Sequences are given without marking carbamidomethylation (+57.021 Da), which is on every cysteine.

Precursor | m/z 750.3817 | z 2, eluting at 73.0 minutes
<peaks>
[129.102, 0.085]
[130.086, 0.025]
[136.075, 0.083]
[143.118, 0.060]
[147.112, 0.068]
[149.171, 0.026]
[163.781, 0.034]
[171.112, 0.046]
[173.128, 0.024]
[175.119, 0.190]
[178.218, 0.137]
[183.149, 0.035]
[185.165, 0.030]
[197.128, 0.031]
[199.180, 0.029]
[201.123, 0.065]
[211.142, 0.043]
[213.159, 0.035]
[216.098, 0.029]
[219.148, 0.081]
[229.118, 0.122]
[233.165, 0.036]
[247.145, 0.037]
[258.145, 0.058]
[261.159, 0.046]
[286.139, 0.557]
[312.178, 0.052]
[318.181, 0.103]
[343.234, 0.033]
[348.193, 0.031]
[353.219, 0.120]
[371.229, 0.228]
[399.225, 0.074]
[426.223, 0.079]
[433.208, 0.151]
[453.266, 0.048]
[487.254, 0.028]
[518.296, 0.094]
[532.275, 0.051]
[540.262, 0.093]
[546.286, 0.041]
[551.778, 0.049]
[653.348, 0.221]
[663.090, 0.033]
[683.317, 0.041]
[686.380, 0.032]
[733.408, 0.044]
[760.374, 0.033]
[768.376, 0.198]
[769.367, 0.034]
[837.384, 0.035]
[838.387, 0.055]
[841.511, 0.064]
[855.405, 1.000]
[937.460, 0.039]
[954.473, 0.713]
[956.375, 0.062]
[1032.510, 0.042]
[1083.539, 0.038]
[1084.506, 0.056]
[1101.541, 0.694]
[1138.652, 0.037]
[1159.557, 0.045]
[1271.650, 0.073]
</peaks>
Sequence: LDGLFVSDLNGGHR
Estimated probability: 99%
Modifications: none
Molecular formula: C65H102N20O21
Bonds covered: 11 of 13
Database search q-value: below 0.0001
Assignments:
<peaks>
[129.102, 0.085] "unassigned"
[130.086, 0.025] "unassigned"
[136.075, 0.083] "unassigned"
[143.118, 0.060] "internal-GL-CO"
[147.112, 0.068] "unassigned"
[149.171, 0.026] "unassigned"
[163.781, 0.034] "unassigned"
[171.112, 0.046] "internal-GL"
[173.128, 0.024] "unassigned"
[175.119, 0.190] "y1"
[178.218, 0.137] "unassigned"
[183.149, 0.035] "unassigned"
[185.165, 0.030] "unassigned"
[197.128, 0.031] "unassigned"
[199.180, 0.029] "unassigned"
[201.123, 0.065] "a2"
[211.142, 0.043] "unassigned"
[213.159, 0.035] "unassigned"
[216.098, 0.029] "unassigned"
[219.148, 0.081] "internal-FV-CO"
[229.118, 0.122] "b2"
[233.165, 0.036] "internal-LF-CO"
[247.145, 0.037] "internal-FV"
[258.145, 0.058] "a3"
[261.159, 0.046] "internal-LF"
[286.139, 0.557] "b3"
[312.178, 0.052] "y2"
[318.181, 0.103] "internal-GLF"
[343.234, 0.033] "unassigned"
[348.193, 0.031] "unassigned"
[353.219, 0.120] "unassigned"
[371.229, 0.228] "a4"
[399.225, 0.074] "b4"
[426.223, 0.079] "y4"
[433.208, 0.151] "internal-DGLF"
[453.266, 0.048] "unassigned"
[487.254, 0.028] "unassigned"
[518.296, 0.094] "a5"
[532.275, 0.051] "unassigned"
[540.262, 0.093] "y5"
[546.286, 0.041] "b5"
[551.778, 0.049] "unassigned"
[653.348, 0.221] "y6"
[663.090, 0.033] "unassigned"
[683.317, 0.041] "unassigned"
[686.380, 0.032] "unassigned"
[733.408, 0.044] "unassigned"
[760.374, 0.033] "unassigned"
[768.376, 0.198] "y7"
[769.367, 0.034] "unassigned"
[837.384, 0.035] "unassigned"
[838.387, 0.055] "unassigned"
[841.511, 0.064] "unassigned"
[855.405, 1.000] "y8"
[937.460, 0.039] "unassigned"
[954.473, 0.713] "y9"
[956.375, 0.062] "unassigned"
[1032.510, 0.042] "unassigned"
[1083.539, 0.038] "y10-H2O"
[1084.506, 0.056] "y10-NH3"
[1101.541, 0.694] "y10"
[1138.652, 0.037] "unassigned"
[1159.557, 0.045] "unassigned"
[1271.650, 0.073] "y12"
</peaks>

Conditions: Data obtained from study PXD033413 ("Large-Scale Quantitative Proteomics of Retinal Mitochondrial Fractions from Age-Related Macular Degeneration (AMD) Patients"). The sample analysed here came from Homo sapiens. Sample conditions: material: retinal pigment epithelium, organelle-enriched fraction; clinical group: early AMD (Minnesota Grading System stage 2). Proteins were proteolysed with trypsin. Measurements were performed with Orbitrap Fusion Lumos as the instrument.